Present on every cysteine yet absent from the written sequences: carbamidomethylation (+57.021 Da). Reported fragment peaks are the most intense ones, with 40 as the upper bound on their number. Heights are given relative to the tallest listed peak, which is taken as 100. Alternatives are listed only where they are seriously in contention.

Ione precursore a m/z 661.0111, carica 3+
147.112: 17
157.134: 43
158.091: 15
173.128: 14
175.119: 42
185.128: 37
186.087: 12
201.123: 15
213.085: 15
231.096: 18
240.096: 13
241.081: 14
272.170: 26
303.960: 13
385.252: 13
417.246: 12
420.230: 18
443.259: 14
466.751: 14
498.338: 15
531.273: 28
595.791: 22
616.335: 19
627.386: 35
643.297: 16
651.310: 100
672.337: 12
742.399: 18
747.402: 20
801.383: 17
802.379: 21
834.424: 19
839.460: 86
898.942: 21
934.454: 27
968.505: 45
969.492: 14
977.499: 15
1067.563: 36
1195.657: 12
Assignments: 839.460 = y7 | 968.505 = y8 | 157.134 = a2 | 175.119 = y1 | 185.128 = b2 | 1067.563 = y9 | 627.386 = y5 | 934.454 = y16 2+ | 272.170 = y2 | 898.942 = y15 2+ | 834.424 = y14 2+ | 742.399 = y6 | 231.096 = internal ET | 420.230 = y7 2+ | 498.338 = y4 | 213.085 = internal PD | 158.091 = y1-NH3 | 385.252 = y3 | 1195.657 = y10
First choice: IAETEQNKVEPDELLPR
Posterior probability: 99%
PTMs: none; Chemical formula: C85H141N23O31; Calculated monoisotopic mass: 1980.0164 Da; Precursor mass error: -2.5 ppm; Intensity explained: 56%; Backbone bonds with an ion: 13 of 16; Protein match: Cardiomyopathy-associated protein 5 (Cmya5, E9QLJ0); Location: 1124-1140; Neutral mass: 1980.011 Da

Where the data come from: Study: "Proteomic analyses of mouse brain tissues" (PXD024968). The analysed material came from Mus musculus. The proteins had been digested by trypsin. Instrument: Q Exactive HF; fragmentation: HCD.